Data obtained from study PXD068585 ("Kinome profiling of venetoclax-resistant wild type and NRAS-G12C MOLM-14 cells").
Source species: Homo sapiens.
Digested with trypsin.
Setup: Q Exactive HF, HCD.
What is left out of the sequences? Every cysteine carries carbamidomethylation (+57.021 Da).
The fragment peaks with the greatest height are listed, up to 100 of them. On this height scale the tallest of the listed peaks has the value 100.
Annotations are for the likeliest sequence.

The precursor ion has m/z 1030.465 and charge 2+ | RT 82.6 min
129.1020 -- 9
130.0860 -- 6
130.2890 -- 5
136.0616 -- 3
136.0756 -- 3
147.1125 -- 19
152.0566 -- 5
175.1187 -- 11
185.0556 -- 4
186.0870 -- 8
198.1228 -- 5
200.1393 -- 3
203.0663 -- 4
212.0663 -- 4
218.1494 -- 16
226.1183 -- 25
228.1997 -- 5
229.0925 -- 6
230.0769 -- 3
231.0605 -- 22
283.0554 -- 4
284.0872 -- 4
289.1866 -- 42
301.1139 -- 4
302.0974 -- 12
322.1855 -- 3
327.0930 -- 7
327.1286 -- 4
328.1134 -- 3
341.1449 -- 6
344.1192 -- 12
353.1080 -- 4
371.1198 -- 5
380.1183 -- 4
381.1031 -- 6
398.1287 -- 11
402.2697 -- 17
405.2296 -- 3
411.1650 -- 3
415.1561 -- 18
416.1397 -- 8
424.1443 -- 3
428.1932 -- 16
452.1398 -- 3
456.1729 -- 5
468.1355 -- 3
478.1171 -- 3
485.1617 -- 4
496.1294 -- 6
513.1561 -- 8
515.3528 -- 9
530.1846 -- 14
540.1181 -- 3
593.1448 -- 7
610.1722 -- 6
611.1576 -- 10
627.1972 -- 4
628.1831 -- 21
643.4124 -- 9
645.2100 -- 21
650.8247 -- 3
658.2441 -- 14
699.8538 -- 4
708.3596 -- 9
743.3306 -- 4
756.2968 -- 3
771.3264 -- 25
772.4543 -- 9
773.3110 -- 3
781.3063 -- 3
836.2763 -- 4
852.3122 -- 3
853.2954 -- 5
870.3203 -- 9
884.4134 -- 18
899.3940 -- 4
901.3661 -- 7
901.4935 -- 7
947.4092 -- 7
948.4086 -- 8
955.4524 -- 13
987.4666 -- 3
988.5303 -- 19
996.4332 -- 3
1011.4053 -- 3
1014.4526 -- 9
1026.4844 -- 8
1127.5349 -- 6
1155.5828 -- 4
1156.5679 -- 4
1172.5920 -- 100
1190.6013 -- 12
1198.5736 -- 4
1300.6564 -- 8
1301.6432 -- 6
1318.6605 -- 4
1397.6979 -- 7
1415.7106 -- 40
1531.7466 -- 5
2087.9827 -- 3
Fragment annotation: 129.1020 y1-H2O+, 130.0860 y1-NH3+, 147.1125 y1+, 186.0870 int. AN, 198.1228 int. PQ-CO, 200.1393 y2-H2O+, 203.0663 a2+, 218.1494 y2+, 226.1183 int. PQ, 229.0925 int. NN, 230.0769 int. ND, 231.0605 b2+, 284.0872 b3-H2O+, 289.1866 y3+, 301.1139 int. DAN, 302.0974 b3+, 327.1286 int. NDP, 341.1449 int. DPQ, 344.1192 int. NND, 398.1287 b4-H2O+, 402.2697 y4+, 415.1561 int. DANN, 416.1397 b4+, 428.1932 int. PQW[+15.9949], 513.1561 b5-NH3+, 515.3528 y5+, 530.1846 b5+, 627.1972 b6-H2O+, 628.1831 b6-NH3+, 643.4124 y6+, 645.2100 b6+, 650.8247 y11-H2O++, 699.8538 y12-NH3++, 708.3596 y12++, 772.4543 y7+, 773.3110 int. PQW[+15.9949]SEE, 852.3122 b8-H2O+, 853.2954 b8-NH3+, 870.3203 b8+, 901.4935 y8+, 988.5303 y9+, 1172.5920 y10-H2O+, 1190.6013 y10+, 1300.6564 y11-H2O+, 1301.6432 y11-NH3+, 1318.6605 y11+, 1397.6979 y12-H2O+, 1415.7106 y12+
Interpretation: DDANNDPQW[+15.9949]SEEQLIAAK
Posterior probability: 0.90
Elemental formula: C86H130N24O35 | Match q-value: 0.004 | Protein's organism: Homo sapiens | Neutral mass: 2058.915 Da | Residues the ladder does not order: none